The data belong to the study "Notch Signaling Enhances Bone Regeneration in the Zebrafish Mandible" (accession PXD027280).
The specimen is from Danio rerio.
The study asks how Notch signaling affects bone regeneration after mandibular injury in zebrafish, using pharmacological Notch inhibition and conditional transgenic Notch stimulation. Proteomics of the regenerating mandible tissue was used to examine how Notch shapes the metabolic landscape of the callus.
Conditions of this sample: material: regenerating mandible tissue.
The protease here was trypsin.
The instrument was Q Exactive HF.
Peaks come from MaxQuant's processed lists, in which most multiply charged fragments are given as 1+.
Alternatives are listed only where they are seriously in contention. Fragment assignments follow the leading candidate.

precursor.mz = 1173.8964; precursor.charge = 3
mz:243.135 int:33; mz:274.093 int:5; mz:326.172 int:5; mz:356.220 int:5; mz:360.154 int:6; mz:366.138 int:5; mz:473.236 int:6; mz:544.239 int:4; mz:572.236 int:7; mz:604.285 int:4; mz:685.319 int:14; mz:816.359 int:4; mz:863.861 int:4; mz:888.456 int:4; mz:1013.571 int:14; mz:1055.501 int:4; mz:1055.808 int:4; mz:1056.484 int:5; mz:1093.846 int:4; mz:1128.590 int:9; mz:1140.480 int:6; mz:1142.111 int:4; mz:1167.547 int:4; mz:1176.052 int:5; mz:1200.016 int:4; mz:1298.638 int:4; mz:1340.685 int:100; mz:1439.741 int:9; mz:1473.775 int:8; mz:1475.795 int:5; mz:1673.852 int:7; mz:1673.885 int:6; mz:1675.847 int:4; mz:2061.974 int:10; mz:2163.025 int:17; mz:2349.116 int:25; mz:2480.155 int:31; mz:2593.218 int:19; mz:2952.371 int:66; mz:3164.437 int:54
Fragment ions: b2 = 243.135, int(LPD) = 326.172, b3 = 356.220, int(PDF) = 360.154, int(PDFI) = 473.236, int(PDPDF) = 572.236, int(PDPDFI) = 685.319, y9 = 1013.571, y10 = 1128.590, y12 = 1340.685, y13 = 1439.741, y15 = 1673.852, y19 = 2061.974, y20 = 2163.025, y21 = 2349.116, y22 = 2480.155, y23 = 2593.218, y26 = 2952.371, y28 = 3164.437
Possible sequences:
#1 EILPDPDFIMWTGDDTPHVPDDQLGEQAVLR	probable, 90%
Modified residues: none; Calculated monoisotopic mass: 3518.6664 Da; Precursor mass error: +0.3 ppm; Backbone bonds with an ion: 13 of 30; From protein: Acid sphingomyelinase-like phosphodiesterase (smpdl3b, A0A8M1P530); Residues: 83-113; Taxon: Danio rerio; Stretches of unproven order: E1-I2, P4-D5, P6-F8, G13-T16, P17-H18, P20-D21, Q23-R31